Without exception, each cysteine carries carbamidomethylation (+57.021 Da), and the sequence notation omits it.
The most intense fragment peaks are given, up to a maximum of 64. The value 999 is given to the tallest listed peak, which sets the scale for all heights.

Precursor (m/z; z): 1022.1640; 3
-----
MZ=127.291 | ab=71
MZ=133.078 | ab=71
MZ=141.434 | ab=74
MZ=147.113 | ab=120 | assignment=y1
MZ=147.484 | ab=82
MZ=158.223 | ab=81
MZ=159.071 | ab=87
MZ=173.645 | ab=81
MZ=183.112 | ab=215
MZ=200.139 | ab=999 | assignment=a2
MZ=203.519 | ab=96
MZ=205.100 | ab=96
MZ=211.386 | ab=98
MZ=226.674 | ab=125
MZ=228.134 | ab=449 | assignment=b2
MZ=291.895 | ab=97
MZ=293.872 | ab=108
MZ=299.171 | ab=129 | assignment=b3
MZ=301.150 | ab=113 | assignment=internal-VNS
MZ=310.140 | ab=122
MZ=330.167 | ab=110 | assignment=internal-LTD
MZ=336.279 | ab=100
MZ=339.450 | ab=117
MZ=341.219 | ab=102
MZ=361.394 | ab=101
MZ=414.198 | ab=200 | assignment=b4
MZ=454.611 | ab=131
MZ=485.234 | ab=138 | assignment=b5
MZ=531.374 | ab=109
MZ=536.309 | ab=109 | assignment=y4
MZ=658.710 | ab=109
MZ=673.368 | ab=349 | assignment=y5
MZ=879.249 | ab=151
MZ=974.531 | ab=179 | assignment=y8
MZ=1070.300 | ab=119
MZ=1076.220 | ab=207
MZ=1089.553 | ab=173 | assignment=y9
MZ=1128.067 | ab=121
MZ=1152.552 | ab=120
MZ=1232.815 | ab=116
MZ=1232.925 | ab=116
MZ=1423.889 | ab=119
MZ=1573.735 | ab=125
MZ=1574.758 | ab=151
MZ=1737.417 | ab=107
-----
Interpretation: NIADAVNSVLTDTIADM(ox)SQDTSIHEFIK 90%
Formula: C130H210N34O49S; Backbone bonds with an ion: 9 of 27; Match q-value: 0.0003; Observed mass: 3063.470 Da; Residues the ladder does not order: N1-I2, V6-Q19, T21-I23, E25-I27

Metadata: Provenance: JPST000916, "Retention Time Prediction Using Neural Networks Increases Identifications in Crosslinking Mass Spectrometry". In terms of species, the sample is from Escherichia coli. Sample details: material: Fanconi anaemia monoubiquitin ligase complex; extract: SCX fractionation; fraction: SCX 25 to 28. enzyme=trypsin. Acquisition instrument: Q Exactive.